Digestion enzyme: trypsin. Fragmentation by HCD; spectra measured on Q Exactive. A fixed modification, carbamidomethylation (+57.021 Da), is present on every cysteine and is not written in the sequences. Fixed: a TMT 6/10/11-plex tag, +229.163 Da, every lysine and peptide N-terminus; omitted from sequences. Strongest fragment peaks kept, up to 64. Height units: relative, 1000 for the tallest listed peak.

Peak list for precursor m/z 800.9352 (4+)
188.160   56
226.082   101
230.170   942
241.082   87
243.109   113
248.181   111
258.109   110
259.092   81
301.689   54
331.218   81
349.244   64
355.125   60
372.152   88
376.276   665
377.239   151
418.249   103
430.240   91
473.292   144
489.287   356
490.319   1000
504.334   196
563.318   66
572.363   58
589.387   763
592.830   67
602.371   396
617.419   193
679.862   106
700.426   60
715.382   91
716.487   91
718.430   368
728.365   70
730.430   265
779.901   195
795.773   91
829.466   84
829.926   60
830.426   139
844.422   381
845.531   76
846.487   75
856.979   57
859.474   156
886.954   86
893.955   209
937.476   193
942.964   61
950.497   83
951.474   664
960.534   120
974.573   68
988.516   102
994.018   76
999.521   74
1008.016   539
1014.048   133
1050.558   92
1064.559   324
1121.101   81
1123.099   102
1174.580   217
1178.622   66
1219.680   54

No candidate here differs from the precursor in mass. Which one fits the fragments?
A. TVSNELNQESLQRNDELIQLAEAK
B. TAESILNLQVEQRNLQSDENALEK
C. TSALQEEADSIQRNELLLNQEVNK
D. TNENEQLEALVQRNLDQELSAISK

The answer is C.

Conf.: 0.99
Fragment ions: 230.170 (cleaved tag) | 241.082 (int. EE-H2O) | 243.109 (int. NQ) | 258.109 (int. QE) | 259.092 (int. EE) | 331.218 (b1) | 372.152 (int. NQE) | 376.276 (y1) | 418.249 (b2) | 473.292 (y2-NH3) | 489.287 (b3) | 490.319 (y2) | 572.363 (y3-NH3) | 589.387 (y3) | 602.371 (b4) | 700.426 (y4-H2O) | 718.430 (y4) | 730.430 (b5) | 829.466 (y5-NH3) | 829.926 (b13++) | 846.487 (y5) | 859.474 (b6) | 886.954 (b14++) | 942.964 (b15-NH3++) | 951.474 (b15++) | 960.534 (y6) | 988.516 (b7) | 1008.016 (b16++) | 1064.559 (b17++) | 1121.101 (b18++) | 1174.580 (b9)